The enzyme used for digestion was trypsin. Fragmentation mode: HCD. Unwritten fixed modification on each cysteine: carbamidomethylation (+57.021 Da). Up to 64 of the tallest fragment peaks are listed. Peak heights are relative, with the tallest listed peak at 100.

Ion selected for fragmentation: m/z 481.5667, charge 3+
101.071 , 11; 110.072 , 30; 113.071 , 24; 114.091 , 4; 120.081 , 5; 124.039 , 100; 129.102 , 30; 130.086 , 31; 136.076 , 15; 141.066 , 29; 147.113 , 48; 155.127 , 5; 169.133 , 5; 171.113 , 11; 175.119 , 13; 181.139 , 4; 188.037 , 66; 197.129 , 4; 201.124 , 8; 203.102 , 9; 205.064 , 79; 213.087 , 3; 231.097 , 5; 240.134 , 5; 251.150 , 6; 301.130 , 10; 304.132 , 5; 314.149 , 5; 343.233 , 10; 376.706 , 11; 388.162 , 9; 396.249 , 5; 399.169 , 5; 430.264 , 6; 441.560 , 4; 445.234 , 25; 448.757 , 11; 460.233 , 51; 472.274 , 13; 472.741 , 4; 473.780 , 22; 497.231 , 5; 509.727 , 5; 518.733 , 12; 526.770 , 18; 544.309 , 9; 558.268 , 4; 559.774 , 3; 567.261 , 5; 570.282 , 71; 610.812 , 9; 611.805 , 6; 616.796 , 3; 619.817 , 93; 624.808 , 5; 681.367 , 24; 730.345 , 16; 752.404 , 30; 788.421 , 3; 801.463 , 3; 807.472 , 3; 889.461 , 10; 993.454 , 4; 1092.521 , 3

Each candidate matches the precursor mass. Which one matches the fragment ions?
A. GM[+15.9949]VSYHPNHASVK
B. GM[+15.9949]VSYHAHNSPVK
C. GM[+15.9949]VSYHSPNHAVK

Answer: B, GM[+15.9949]VSYHAHNSPVK. Matched b and y ions per candidate: 10 for A, 14 for B and 10 for C.

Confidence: confident
Identified fragments: 147.113 is y1 | 343.233 is y3 | 430.264 is y4 | 544.309 is y5 | 681.367 is y6 | 752.404 is y7 | 376.706 is y7^2+ | 889.461 is y8 | 445.234 is y8^2+ | 526.770 is y9^2+ | 570.282 is y10^2+ | 619.817 is y11^2+ | 205.064 is b2 | 304.132 is b3 | 129.102 is y1-H2O | 130.086 is y1-NH3 | 610.812 is y11-H2O^2+ | 141.066 is b2-CH4SO | 240.134 is b3-CH4SO | 460.233 is precursor-CH4SO^3+ | 169.133 is internal-PV-CO | 197.129 is internal-PV | 301.130 is internal-YH | 388.162 is internal-SYH | 110.072 is immonium H | 136.076 is immonium Y